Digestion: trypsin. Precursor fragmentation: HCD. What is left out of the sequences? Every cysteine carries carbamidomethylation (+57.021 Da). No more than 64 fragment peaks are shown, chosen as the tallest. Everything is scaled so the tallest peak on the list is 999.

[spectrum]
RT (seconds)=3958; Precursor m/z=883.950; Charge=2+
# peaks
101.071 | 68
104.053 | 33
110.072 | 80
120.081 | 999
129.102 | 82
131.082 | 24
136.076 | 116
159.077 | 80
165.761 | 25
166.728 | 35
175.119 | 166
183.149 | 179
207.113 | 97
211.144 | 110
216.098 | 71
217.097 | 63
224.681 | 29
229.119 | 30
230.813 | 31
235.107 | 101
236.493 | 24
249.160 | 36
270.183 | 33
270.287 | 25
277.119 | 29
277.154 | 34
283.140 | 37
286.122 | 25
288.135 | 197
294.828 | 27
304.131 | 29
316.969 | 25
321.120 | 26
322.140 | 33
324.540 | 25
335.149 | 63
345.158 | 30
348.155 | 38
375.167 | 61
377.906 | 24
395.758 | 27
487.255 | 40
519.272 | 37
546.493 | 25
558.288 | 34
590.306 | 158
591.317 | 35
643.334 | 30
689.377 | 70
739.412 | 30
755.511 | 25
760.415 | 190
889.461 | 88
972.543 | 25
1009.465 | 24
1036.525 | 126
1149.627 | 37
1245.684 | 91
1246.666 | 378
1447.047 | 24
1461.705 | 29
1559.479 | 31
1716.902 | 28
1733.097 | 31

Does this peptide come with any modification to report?
Yes, the following: deamidation on Q9.

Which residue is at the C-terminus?
R, that is, arginine.

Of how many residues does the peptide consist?
The peptide has 16 residues.

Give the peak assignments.
ion	m/z
y1 +R	175.119
y2 +C	335.149
y4 +AI	519.272
y5 +A	590.306
y6 +V	689.377
y7 +A	760.415
y8 +Q(deam)	889.461
y9 +F	1036.525
y11 +PL	1246.666
b2 +AS	159.077
b3-18	288.135
b4-18	375.167
a2	131.082
internal PL-28	183.149
internal SF-28	207.113
internal PL	211.144
internal SQ	216.098
internal SF-18	217.097
internal SF	235.107
internal FQ(deam)	277.119
internal SFS-18	304.131
internal SFS	322.140
internal AIC	345.158
internal FQ(deam)A	348.155
internal PLFQ(deam)	487.255
immonium Q	101.071
immonium F	120.081

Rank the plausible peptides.
ASFSQPLFQ(deam)AVAAICR
Match confidence: firm, 99%

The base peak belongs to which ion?
m/z 120.081 is due to immonium F, that is, the immonium ion of phenylalanine.

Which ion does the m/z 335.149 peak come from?
What appears at m/z 335.149 is y2, namely the last 2 residues (CR), charge 1+.